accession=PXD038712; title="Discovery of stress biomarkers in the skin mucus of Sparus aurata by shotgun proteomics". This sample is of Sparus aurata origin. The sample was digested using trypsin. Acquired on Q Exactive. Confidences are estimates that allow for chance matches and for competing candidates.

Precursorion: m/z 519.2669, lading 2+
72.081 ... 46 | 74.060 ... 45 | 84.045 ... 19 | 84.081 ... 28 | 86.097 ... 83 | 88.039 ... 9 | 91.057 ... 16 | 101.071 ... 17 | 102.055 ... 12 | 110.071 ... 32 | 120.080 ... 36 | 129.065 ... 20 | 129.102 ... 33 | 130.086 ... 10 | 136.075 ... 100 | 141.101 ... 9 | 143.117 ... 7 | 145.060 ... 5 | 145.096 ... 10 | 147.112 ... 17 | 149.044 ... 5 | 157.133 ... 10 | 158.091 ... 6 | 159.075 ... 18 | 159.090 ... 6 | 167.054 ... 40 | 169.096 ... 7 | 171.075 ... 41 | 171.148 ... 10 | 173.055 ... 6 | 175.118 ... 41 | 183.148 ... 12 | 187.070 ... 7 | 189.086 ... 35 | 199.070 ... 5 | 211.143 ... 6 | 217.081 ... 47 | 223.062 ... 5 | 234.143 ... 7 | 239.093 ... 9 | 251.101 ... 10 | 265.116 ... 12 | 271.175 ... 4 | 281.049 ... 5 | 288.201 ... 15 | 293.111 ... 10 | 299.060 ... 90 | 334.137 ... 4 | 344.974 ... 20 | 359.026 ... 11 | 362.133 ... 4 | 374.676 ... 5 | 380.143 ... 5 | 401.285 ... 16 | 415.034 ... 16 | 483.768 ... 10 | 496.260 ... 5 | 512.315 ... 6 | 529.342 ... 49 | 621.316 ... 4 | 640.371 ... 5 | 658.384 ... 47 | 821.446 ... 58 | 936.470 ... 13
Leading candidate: TDYEQLLR
Estimated probability: 0.99
Formula: C45H72N12O16
Theoretical neutral mass: 1036.5189 Da
Precursor error: +0.3 ppm
Bonds covered: 7 of 7
Neutral mass: 1036.519 Da
Order taken from the database: none
Peak labels: 136.08 is Imm-Y, 86.10 is Imm-L/I, 821.45 is y6, 529.34 is y4, 217.08 is b2, 658.38 is y5, 74.06 is a1, 175.12 is y1, 189.09 is a2, 84.05 is Imm-E-H2O, 101.07 is Imm-Q, 401.29 is y3, 288.20 is y2, 936.47 is y7, 102.06 is Imm-E, 265.12 is int. YE-CO, 293.11 is int. YE, 88.04 is Imm-D, 512.32 is y4-NH3, 158.09 is y1-NH3, 199.07 is b2-H2O, 640.37 is y5-H2O, 380.14 is b3, 271.18 is y2-NH3, 362.13 is b3-H2O